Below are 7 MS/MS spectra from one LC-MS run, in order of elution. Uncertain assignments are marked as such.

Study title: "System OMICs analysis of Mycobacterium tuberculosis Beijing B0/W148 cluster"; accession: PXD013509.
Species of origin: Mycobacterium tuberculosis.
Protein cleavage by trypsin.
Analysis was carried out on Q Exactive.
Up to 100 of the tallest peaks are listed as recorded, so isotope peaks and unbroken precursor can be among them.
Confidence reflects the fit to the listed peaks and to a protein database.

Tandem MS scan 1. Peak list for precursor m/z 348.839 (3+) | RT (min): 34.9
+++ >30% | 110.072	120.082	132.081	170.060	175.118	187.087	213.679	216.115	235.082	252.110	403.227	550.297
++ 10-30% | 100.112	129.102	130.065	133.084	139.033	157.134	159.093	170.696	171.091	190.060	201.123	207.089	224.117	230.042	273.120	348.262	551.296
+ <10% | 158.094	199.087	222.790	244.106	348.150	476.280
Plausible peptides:
1) GWNHFLDR	95%
Peak labels: 110.07 = imm(H), 120.08 = imm(F), 158.09 = y_1-17, 159.09 = imm(W), 175.12 = y_1, 216.12 = a_2, 244.11 = b_2, 252.11 = internal-NH, 273.12 = y_2-17, 403.23 = y_3, 550.30 = y_4, 551.30 = y_4 M+1

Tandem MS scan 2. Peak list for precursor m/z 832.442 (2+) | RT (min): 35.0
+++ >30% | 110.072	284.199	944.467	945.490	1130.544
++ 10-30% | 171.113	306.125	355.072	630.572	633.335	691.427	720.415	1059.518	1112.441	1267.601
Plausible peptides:
1) GILLHADPVDSAAATGR	90%
Peak labels: 110.07 = imm(H), 171.11 = b_2, 284.20 = b_3, 633.34 = y_7, 720.42 = b_7, 944.47 = y_10, 1059.52 = y_11, 1130.54 = y_12, 1267.60 = y_13

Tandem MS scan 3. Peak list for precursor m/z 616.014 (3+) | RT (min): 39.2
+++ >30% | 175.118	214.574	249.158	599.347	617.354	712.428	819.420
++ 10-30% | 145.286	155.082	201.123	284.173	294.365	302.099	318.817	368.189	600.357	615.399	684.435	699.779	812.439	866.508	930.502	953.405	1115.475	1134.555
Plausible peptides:
1) RLVTEIPGPASQALTHR	90%
Peak labels: 175.12 = y_1, 599.35 = b_5, 684.44 = a_6, 712.43 = b_6, 812.44 = y_7, 866.51 = b_8

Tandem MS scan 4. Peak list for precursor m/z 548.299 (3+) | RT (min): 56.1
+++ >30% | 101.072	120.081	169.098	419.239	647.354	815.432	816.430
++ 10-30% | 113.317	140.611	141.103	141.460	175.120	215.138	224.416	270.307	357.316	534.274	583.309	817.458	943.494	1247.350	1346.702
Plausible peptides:
1) ILTSGEVQPAIDMLR	90%
Peak labels: 101.07 = imm(Q), 141.10 = internal-PA-28, 169.10 = internal-PA, 175.12 = y_1, 215.14 = internal-LT, 419.24 = y_3, 534.27 = y_4, 583.31 = b_6-18, 647.35 = y_5, 815.43 = y_7, 816.43 = y_7 M+1, 943.49 = y_8

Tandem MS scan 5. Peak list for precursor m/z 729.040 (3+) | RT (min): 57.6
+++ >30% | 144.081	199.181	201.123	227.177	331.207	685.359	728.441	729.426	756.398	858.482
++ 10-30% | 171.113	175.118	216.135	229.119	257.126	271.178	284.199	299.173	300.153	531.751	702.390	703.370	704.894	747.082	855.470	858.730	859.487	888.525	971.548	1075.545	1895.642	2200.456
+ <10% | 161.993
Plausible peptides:
1) LLGAGITSDAFHM[Oxidation]VAPAADGVR	90%
Peak labels: 171.11 = internal-LG, 175.12 = y_1, 199.18 = a_2, 227.18 = b_2, 284.20 = b_3, 299.17 = internal-LGAG, 331.21 = y_3, 685.36 = y_7, 756.40 = y_8, 855.47 = y_9

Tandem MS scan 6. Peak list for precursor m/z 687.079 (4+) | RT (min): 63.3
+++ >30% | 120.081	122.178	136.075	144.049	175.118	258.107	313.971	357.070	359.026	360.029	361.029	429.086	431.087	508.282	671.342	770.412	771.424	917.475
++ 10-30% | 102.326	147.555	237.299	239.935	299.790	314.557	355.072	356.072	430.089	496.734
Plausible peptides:
1) KELHSSGSTAQENAMEQFVYAYVR	60%
Peak labels: 120.08 = imm(F), 136.08 = imm(Y), 175.12 = y_1, 508.28 = b_4, 671.34 = y_5, 770.41 = y_6, 917.48 = y_7

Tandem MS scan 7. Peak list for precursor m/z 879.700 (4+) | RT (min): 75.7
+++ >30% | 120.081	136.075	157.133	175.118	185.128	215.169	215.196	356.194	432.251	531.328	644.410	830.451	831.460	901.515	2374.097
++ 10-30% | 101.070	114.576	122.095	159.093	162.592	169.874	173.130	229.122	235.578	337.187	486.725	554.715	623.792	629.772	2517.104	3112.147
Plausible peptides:
1) ALTSLVDWFGTMAQDLDHQGLTTLAGELVSVAR	60%
Peak labels: 101.07 = imm(Q), 120.08 = imm(F), 157.13 = a_2, 159.09 = imm(W), 175.12 = y_1, 185.13 = b_2, 432.25 = y_4, 531.33 = y_5, 644.41 = y_6, 901.52 = y_9